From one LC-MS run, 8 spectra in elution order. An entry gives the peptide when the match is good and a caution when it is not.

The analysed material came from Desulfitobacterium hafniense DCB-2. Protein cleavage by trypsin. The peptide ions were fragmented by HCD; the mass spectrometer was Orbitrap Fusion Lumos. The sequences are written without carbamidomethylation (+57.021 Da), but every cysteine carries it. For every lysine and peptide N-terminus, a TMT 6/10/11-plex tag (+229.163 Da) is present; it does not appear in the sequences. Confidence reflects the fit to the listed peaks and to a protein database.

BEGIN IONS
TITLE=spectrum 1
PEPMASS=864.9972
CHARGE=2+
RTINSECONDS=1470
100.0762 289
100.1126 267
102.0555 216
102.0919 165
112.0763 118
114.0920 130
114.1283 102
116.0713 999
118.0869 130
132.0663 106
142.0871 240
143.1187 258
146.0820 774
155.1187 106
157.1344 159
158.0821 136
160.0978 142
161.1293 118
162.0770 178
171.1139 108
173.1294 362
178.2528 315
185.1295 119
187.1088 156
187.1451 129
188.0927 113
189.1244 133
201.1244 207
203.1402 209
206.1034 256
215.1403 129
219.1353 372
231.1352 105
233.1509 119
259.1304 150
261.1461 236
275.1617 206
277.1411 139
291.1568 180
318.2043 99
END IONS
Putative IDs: none found

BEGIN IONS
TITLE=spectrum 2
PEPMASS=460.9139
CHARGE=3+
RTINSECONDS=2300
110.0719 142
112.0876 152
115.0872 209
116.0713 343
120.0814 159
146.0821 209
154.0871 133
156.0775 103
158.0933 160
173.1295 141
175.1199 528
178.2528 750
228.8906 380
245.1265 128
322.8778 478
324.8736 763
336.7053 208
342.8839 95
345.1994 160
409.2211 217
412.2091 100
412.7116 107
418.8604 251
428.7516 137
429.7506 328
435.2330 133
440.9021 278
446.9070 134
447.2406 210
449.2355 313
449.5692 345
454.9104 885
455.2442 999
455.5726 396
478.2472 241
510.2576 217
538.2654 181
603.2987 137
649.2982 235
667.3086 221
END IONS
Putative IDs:
  DGRREEFSR - 90%
Calculated mass: 1379.7109 Da; Cleavages seen: 6 of 8
Annotated peaks: 112.0876 [immonium R-NH3] | 120.0814 [immonium F] | 158.0933 [y1-NH3] | 175.1199 [y1] | 245.1265 [y2-NH3] | 345.1994 [b1] | 409.2211 [y3] | 412.2091 [y6++] | 454.9104 [prec-H2O+++] | 455.2442 [prec-H2O+++ isotope] | 478.2472 [b6-NH3++] | 510.2576 [y8-NH3++] | 538.2654 [y4] | 649.2982 [y5-H2O] | 667.3086 [y5]

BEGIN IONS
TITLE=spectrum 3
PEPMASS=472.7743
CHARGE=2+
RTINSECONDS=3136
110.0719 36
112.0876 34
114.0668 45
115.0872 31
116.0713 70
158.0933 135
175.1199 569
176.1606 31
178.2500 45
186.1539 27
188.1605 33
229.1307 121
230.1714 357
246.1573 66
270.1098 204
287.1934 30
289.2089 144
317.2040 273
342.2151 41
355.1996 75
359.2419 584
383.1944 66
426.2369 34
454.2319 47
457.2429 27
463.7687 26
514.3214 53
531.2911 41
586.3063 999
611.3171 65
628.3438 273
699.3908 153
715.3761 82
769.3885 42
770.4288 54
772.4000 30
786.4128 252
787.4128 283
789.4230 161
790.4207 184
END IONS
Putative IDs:
  SPGDIAR - 85%
  something else - 15%
Calculated mass: 943.5290 Da; Cleavages seen: 5 of 6
Annotated peaks: 112.0876 [immonium R-NH3] | 158.0933 [y1-NH3] | 175.1199 [y1] | 229.1307 [y2-NH3] | 230.1714 [tag ion] | 246.1573 [y2] | 270.1098 [int PGD] | 289.2089 [a1] | 317.2040 [b1] | 342.2151 [y3-NH3] | 359.2419 [y3] | 383.1944 [int PGDI] | 454.2319 [int PGDIA] | 457.2429 [y4-NH3] | 463.7687 [prec-H2O++] | 531.2911 [y5] | 586.3063 [b4] | 611.3171 [y6-NH3] | 628.3438 [y6] | 699.3908 [b5] | 770.4288 [b6]

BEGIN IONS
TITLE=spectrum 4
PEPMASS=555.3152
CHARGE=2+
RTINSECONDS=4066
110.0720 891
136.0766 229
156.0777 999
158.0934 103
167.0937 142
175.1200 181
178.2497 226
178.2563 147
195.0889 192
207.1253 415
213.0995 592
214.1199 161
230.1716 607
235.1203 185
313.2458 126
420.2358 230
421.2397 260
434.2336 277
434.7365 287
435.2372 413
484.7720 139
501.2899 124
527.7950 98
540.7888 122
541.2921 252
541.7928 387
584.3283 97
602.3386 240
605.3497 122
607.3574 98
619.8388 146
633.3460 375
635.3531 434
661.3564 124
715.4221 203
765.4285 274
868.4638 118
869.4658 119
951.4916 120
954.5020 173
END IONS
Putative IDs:
  DGVTLYGR - 85%
  something else - 15%
Calculated mass: 1108.6080 Da; Cleavages seen: 5 of 7
Annotated peaks: 136.0766 [immonium Y] | 158.0934 [y1-NH3] | 175.1200 [y1] | 230.1716 [tag ion] | 501.2899 [b3] | 584.3283 [b4-H2O] | 602.3386 [b4] | 715.4221 [b5] | 765.4285 [y7]

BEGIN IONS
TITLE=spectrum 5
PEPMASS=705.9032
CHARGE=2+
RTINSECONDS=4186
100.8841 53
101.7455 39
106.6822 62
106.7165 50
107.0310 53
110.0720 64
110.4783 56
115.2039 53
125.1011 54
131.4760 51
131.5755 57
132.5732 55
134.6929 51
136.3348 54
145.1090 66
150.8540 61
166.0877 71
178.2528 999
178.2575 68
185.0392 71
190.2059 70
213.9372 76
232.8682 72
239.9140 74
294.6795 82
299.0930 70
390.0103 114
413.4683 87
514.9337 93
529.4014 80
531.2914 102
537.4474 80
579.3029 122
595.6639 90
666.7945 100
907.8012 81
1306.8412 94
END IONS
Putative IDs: no peptide assigned

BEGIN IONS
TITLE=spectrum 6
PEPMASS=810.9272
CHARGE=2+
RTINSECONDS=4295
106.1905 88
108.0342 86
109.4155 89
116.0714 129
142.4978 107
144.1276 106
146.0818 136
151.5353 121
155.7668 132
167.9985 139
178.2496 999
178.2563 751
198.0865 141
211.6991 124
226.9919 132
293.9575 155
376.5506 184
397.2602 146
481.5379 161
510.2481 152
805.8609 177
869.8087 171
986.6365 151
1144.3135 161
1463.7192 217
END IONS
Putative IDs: no reliable match

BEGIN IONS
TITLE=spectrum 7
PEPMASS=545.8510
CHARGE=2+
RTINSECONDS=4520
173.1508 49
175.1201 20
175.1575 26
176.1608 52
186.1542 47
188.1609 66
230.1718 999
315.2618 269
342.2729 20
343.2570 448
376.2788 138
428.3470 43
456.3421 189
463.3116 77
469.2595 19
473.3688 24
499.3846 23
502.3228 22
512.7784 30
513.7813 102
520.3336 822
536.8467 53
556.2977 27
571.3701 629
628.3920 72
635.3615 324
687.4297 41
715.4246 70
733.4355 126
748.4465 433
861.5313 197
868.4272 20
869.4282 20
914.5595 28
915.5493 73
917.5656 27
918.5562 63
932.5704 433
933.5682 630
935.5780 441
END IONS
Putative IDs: no reliable match

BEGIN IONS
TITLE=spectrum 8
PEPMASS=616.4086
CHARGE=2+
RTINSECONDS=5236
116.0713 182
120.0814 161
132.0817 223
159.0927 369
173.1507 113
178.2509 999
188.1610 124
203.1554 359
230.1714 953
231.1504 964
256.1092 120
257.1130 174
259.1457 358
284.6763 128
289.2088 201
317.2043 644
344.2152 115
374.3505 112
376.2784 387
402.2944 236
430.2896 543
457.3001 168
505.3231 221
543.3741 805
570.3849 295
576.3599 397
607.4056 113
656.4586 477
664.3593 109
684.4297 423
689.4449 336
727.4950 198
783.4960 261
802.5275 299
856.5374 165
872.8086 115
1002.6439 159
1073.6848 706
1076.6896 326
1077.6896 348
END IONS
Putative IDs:
  SILLAEK - 95%
Calculated mass: 1230.7953 Da; Cleavages seen: 6 of 6
Annotated peaks: 230.1714 [tag ion] | 289.2088 [a1] | 317.2043 [b1] | 376.2784 [y1] | 402.2944 [a2] | 430.2896 [b2] | 505.3231 [y2] | 543.3741 [b3] | 576.3599 [y3] | 607.4056 [prec-H2O++] | 656.4586 [b4] | 689.4449 [y4] | 727.4950 [b5] | 802.5275 [y5] | 856.5374 [b6]